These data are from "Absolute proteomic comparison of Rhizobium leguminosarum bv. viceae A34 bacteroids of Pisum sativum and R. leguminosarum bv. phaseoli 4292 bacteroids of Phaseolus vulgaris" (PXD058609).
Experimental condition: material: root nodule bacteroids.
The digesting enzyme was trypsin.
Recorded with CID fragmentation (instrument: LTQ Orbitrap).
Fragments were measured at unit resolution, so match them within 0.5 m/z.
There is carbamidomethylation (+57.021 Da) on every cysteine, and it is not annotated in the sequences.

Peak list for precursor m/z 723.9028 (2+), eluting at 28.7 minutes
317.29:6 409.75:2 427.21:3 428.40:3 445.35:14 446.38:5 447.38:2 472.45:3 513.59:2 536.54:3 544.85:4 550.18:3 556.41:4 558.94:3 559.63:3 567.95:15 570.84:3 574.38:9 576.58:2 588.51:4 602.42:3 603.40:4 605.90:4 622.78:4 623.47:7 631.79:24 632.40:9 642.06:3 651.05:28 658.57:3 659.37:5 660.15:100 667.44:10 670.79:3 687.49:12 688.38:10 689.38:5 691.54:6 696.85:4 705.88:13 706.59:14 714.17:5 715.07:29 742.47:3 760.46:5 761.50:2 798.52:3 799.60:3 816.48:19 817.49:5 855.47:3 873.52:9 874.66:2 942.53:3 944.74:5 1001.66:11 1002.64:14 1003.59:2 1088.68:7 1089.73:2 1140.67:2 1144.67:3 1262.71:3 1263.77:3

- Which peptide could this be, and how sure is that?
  {"IASSSGKEIEAARK": "99%"}

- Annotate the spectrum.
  [(445.35, "y4"), (544.85, "y10 2+"), (556.41, "y5-H2O"), (574.38, "y5"), (588.51, "y11 2+"), (603.40, "a7"), (631.79, "y12 2+"), (651.05, "b13 2+"), (667.44, "y13 2+"), (687.49, "y6"), (715.07, "p-H2O 2+"), (742.47, "b8-H2O"), (760.46, "b8"), (761.50, "b8 13C"), (798.52, "y7-H2O"), (816.48, "y7"), (817.49, "y7 13C"), (855.47, "b9-H2O"), (873.52, "b9"), (874.66, "b9 13C"), (944.74, "y8"), (1001.66, "y9"), (1002.64, "b10"), (1003.59, "b10 13C"), (1088.68, "y10"), (1089.73, "y10 13C"), (1144.67, "b12"), (1262.71, "y12")]